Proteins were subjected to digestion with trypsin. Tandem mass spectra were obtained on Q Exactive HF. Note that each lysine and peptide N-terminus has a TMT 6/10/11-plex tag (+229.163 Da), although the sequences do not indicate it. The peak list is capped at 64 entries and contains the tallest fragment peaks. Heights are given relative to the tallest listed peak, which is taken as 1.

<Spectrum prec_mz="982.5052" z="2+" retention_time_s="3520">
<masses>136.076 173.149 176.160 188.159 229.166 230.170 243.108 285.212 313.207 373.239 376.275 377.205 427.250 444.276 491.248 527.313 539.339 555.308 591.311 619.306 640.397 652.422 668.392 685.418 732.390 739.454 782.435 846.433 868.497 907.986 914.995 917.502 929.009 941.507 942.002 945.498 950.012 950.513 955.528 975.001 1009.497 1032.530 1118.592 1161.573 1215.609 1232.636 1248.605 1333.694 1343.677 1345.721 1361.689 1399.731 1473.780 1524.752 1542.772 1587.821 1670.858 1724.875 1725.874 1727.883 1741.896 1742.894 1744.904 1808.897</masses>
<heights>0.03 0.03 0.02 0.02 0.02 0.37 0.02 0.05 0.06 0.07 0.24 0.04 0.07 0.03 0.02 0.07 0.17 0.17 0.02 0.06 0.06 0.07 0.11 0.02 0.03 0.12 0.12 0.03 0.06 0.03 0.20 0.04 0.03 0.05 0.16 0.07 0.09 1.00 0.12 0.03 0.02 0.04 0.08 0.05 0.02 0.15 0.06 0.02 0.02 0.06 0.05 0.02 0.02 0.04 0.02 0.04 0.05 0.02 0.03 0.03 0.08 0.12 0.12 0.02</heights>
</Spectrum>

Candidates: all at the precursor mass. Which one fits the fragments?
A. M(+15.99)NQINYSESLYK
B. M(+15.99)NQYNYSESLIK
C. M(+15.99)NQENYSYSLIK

A

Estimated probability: 99%
Matched peaks: 136.076: Imm-Y, 230.170: tag ion, 376.275: y1, 377.205: b1, 427.250: b2-CH4SO, 491.248: b2, 539.339: y2, 555.308: b3-CH4SO, 591.311: a3, 619.306: b3, 652.422: y3, 668.392: b4-CH4SO, 732.390: b4, 739.454: y4, 782.435: b5-CH4SO, 846.433: b5, 868.497: y5, 945.498: b6-CH4SO, 950.513: parent-CH4SO²⁺, 955.528: y6, 1009.497: b6, 1032.530: b7-CH4SO, 1118.592: y7, 1161.573: b8-CH4SO, 1215.609: y8-NH3, 1232.636: y8, 1248.605: b9-CH4SO, 1345.721: y9, 1361.689: b10-CH4SO, 1473.780: y10, 1524.752: b11-CH4SO, 1587.821: y11